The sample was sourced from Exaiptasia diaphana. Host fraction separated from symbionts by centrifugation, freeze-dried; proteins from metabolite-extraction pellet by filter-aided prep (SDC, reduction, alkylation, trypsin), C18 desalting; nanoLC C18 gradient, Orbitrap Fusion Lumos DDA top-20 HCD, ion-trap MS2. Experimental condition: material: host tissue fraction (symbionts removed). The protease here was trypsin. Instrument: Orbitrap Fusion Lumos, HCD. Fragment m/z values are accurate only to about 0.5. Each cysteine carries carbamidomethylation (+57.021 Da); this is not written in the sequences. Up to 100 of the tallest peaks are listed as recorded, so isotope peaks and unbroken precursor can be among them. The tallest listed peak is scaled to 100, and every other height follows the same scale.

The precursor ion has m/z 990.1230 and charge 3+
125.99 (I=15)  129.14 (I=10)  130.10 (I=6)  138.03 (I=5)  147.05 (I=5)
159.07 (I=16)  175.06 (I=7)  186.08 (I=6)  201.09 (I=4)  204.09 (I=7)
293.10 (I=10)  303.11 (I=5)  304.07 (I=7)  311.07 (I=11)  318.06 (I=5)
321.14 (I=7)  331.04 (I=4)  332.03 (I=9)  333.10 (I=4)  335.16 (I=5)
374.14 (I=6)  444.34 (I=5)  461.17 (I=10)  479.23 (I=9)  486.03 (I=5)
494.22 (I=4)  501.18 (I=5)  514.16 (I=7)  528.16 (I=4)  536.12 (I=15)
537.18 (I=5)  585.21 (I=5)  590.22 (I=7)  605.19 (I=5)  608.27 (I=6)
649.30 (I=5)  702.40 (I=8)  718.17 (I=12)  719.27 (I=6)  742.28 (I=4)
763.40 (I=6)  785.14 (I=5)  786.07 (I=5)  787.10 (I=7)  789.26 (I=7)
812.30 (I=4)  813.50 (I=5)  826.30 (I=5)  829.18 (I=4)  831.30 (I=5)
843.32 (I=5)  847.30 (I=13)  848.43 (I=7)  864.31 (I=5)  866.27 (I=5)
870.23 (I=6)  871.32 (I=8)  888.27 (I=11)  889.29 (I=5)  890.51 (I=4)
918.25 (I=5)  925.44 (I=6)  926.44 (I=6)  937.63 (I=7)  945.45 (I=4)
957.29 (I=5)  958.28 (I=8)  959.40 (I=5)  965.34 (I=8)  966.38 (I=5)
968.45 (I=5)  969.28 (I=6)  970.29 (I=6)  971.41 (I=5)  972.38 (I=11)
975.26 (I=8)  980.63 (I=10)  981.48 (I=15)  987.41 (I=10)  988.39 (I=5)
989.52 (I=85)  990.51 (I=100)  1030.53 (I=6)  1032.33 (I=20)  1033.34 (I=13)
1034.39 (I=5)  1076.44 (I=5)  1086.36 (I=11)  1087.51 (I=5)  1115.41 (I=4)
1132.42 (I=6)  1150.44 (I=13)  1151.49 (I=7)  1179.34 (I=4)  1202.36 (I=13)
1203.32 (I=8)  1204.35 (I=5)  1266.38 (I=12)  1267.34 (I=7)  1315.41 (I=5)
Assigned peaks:
ion	m/z
y1	175.06
y2	303.11
y3	374.14
y4	461.17
y5	590.22
y6	718.17
y7	847.30
y8	975.26
y9	1032.33
y10	1179.34
y11	1266.38
b2	201.09
b7	789.26
b8	888.27
b9	987.41
b9++	494.22
b10	1086.36
b13++	702.40
y8-H2O	957.29
imm(W)	159.07
y6 isotope	719.27
y7 isotope	848.43
b8 isotope	889.29
b9 isotope	988.39
y9 isotope	1033.34
b10 isotope	1087.51
y11 isotope	1267.34
Plausible peptides:
1) EACKDANVVVTDTWISM[Oxidation]GQEQESAQR (near certain)
PTMs: oxidation on M17
Monoisotopic mass: 2967.3339 Da
Bond coverage: 17 of 25
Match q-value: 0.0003
From protein: ornithine carbamoyltransferase (A0A913WZX6)
Residues: 267-292
Observed mass: 2967.347 Da